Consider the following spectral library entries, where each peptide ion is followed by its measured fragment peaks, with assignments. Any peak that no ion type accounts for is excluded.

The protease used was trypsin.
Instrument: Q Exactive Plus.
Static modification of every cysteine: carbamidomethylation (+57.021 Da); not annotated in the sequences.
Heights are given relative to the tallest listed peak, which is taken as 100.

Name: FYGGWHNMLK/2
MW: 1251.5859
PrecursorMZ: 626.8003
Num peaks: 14
110.07 8 imm. H
120.08 62 imm. F
129.10 20 y_1-H2O
130.09 8 y_1-NH3
136.08 95 imm. Y
147.11 20 y_1
159.09 7 imm. W
260.20 5 y_2
283.14 52 a_2
311.14 14 b_2
505.27 7 y_4
642.34 10 y_5
942.46 100 y_8
1105.52 36 y_9
Confidence: 0.99

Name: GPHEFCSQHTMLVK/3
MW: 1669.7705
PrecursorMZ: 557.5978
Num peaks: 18
120.08 11 imm. F
127.09 22 a_2
129.10 49 y_1-H2O
130.09 43 y_1-NH3
147.11 68 y_1
155.08 13 b_2
246.18 12 y_2
274.13 14 b_3-H2O
292.14 13 b_3
356.19 9 y_6-NH3²⁺
591.24 22 b_10²⁺
647.76 19 b_11-H2O²⁺
656.76 45 b_11²⁺
713.31 25 b_12²⁺
728.41 14 y_6
1498.70 14 y_12-H2O
1516.70 51 y_12
1670.78 100 prec
Confidence: 0.99

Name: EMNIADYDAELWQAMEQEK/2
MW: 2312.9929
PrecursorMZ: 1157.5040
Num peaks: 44
200.14 10 internal-NI-CO
228.13 9 internal-NI
233.09 6 a_2
243.08 10 b_2-H2O
246.09 5 internal-MN
261.09 11 b_2
299.17 4 internal-NIA
357.12 47 b_3-H2O
375.13 55 b_3
386.20 4 y_3-H2O
387.18 5 y_3-NH3
404.21 6 y_3
414.20 6 internal-NIAD
460.22 12 a_4
470.21 21 b_4-H2O
488.22 16 b_4
515.24 4 y_4-H2O
533.26 19 y_4
541.24 9 b_5-H2O
559.25 6 b_5
656.27 5 b_6-H2O
657.26 3 b_6-NH3
664.30 27 y_5
674.28 6 b_6
735.33 38 y_6
819.33 3 b_7-H2O
820.32 3 b_7-NH3
837.34 4 b_7
846.37 16 y_7-NH3
863.39 30 y_7
1005.39 7 b_9-H2O
1023.41 3 b_9
1049.47 65 y_8
1152.45 3 b_10
1162.56 41 y_9
1273.58 3 y_10-H2O
1291.60 20 y_10
1362.63 40 y_11
1477.66 57 y_12
1640.72 49 y_13
1738.73 6 y_14-NH3
1755.75 79 y_14
1809.77 3 y_15-NH3
1826.78 100 y_15
Confidence: 0.99